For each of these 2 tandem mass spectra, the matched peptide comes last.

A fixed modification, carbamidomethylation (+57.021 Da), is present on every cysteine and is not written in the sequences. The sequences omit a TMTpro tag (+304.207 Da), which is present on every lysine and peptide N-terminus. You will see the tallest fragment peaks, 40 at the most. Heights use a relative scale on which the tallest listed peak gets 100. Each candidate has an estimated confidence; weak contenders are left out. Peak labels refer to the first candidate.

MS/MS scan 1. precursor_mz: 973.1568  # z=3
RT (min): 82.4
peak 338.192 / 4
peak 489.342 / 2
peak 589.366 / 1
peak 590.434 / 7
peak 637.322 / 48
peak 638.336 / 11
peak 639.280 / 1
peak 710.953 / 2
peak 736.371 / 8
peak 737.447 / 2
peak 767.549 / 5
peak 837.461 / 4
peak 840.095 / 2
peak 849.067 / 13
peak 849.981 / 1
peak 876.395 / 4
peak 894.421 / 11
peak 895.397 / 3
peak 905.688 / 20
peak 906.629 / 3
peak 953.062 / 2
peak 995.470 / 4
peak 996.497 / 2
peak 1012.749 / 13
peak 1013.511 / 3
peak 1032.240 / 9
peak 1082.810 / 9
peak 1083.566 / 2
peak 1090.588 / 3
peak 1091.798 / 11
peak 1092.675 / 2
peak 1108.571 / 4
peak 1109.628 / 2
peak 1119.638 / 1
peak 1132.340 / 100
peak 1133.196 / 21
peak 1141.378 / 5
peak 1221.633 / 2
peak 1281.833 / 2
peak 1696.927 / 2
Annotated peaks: 637.322 -> y5+; 638.336 -> y5+ isotope; 894.421 -> y8+; 736.371 -> y6+; 995.470 -> y9+; 1108.571 -> y10+; 338.192 -> y2+; 876.395 -> y8-H2O+; 1090.588 -> y10-H2O+; 1221.633 -> y11+; 489.342 -> b2+
Proposed peptides:
  ALTPQCGSGEDLYILTGTVPSDYR: 90%
Elemental formula: C121[13C]7H202N30[15N]2O43S
Theoretical neutral mass: 2916.4500 Da
Precursor mass error: -0.5 ppm

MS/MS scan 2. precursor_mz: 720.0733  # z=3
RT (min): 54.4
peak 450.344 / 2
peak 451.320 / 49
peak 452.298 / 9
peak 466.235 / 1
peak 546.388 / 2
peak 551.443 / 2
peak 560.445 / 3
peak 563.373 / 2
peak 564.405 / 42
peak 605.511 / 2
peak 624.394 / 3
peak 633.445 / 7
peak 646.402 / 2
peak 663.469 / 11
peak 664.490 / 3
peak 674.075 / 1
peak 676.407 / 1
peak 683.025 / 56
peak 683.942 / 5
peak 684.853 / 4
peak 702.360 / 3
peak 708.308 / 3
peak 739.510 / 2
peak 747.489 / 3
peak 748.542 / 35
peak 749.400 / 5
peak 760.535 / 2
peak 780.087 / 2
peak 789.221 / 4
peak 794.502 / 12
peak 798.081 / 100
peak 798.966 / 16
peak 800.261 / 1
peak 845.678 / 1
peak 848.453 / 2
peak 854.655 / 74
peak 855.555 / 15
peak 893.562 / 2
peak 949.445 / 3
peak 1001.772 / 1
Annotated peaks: 451.320 -> y1+; 564.405 -> y2+; 798.966 -> y13++; 794.502 -> y4+; 663.469 -> y3+; 893.562 -> y5+; 848.453 -> b7+; 546.388 -> y2-H2O+
Proposed peptides:
  AEGGGATTSTQVMVIK: 90%
Elemental formula: C80[13C]14H162N20[15N]4O30S
Theoretical neutral mass: 2157.1960 Da
Precursor mass error: +0.9 ppm

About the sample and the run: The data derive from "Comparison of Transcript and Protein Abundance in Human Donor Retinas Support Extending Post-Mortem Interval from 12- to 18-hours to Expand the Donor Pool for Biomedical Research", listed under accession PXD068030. The sample is from Homo sapiens. The peptides result from digestion with trypsin. Acquisition details: instrument Orbitrap Eclipse, fragmentation CID.